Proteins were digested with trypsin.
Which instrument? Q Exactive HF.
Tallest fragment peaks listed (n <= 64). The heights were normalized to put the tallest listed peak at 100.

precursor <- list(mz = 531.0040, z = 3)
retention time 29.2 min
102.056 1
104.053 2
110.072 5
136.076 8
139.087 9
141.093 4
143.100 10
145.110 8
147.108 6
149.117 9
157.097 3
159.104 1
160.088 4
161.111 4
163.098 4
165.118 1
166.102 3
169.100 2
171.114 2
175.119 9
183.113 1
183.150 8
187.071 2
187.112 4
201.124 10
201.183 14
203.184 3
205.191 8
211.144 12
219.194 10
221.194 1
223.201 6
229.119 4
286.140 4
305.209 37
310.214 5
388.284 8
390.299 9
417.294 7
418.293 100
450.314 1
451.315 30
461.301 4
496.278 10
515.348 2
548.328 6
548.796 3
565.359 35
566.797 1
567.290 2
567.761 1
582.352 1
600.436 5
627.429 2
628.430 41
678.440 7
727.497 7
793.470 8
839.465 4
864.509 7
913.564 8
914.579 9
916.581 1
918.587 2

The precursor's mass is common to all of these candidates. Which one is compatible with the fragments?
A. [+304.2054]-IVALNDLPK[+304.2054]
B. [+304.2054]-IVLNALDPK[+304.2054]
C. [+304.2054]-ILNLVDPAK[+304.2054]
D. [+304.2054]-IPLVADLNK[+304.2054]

D, namely [+304.2054]-IPLVADLNK[+304.2054]. Count the b and y ions that match: 2 for A, 2 for B, 3 for C and 10 for D.

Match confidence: 0.99
Fragment annotation: 451.32 (y1); 565.36 (y2); 678.44 (y3); 793.47 (y4); 864.51 (y5); 418.29 (b1); 515.35 (b2); 628.43 (b3); 727.50 (b4); 913.56 (b6); 548.33 (y2-NH3); 390.30 (a1); 600.44 (a3); 171.11 (int. VA); 183.15 (int. PL-CO); 187.07 (int. AD); 201.12 (int. DL-CO); 211.14 (int. PL); 229.12 (int. DL); 286.14 (int. VAD); 310.21 (int. PLV); 496.28 (int. PLVAD); 305.21 (whole tag)